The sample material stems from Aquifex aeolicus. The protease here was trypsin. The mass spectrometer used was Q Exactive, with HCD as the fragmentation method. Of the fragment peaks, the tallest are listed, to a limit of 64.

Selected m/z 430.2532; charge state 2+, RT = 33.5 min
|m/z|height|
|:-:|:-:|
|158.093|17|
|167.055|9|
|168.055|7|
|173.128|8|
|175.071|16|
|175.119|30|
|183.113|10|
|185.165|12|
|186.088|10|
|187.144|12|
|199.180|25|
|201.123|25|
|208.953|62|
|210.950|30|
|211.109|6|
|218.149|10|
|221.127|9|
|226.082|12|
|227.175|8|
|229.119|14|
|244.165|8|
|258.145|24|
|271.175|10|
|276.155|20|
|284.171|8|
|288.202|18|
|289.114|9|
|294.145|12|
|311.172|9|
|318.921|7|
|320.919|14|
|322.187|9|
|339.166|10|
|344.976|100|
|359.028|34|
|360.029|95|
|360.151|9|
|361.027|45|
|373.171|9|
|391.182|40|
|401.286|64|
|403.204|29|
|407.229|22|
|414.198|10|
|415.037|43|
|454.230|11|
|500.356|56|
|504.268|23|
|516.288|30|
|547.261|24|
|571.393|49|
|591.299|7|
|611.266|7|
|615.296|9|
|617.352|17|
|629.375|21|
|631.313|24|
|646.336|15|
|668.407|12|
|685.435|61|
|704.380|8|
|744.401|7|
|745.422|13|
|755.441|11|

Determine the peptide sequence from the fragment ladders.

Precursor m/z 430.2532 at 2+ works out to 858.492 Da neutral mass.

Here is the y series, read from the C-terminus and starting from water plus a proton (19.018):
y1 175.119: +156.101 = R
y2 288.202: +113.083 = L/I
y3 401.286: +113.084 = L/I
y4 500.356: +99.070 = V
y5 571.393: +71.037 = A
y6 685.435: +114.042 = N
From the final y ion to the whole peptide (MH+): 174.06 = tentatively S + S

The b ions, taken from the N-terminus, build up from a proton (1.007):
b2 175.071: +174.064 = tentatively S + S
b3 289.114: +114.043 = N
b4 360.151: +71.037 = A

The steps fix <174.064>NAVLLR, where a mass stands for residues that they leave open. Read L as L or I.

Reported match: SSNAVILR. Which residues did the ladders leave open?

- SS: calculated 174.064, observed 174.064
Calculated mass 858.492 Da; observed 858.492 Da.

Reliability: 0.99
Peaks accounted for: 158.093 y1-NH3, 175.071 b2, 175.119 y1, 271.175 y2-NH3, 288.202 y2, 289.114 b3, 360.151 b4, 401.286 y3, 500.356 y4, 571.393 y5, 668.407 y6-NH3, 685.435 y6, 755.441 y7-NH3